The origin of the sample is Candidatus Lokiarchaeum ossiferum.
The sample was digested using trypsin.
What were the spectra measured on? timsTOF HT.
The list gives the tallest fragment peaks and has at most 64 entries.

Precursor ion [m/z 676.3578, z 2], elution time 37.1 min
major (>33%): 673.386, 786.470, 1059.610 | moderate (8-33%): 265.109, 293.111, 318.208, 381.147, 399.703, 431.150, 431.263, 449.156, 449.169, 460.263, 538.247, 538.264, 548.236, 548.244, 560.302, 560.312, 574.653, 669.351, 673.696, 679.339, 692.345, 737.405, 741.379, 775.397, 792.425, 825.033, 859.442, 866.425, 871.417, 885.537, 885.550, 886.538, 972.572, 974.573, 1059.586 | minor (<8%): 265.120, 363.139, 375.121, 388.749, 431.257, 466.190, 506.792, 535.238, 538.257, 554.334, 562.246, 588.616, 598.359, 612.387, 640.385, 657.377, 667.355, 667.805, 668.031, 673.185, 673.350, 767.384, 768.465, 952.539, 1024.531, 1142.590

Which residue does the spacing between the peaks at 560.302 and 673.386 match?
The difference is 113.084, which corresponds to leucine or isoleucine (L/I), residue mass 113.084.

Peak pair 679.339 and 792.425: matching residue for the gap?
The gap is 113.086, which matches leucine or isoleucine (L/I), residue mass 113.084.

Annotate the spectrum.
431.263  y4
560.302  y5
673.386  y6
786.470  y7
885.537  y8
972.572  y9
1059.610  y10
293.111  b2
679.339  b6
792.425  b7
768.465  y7-H2O
449.169  b4-H2O
548.236  b5-H2O
265.120  a2
667.355  prec-H2O++

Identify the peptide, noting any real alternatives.
- YESSVIIEGNIK 99%

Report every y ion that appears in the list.
y4, y5, y6, y7, y8, y9 and y10.

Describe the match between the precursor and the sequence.
The theoretical m/z is 676.3588, which gives an error of -1.5 ppm.

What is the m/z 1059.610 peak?
The peak at m/z 1059.610 belongs to y10, i.e. the last 10 residues (SSVIIEGNIK), charge 1+.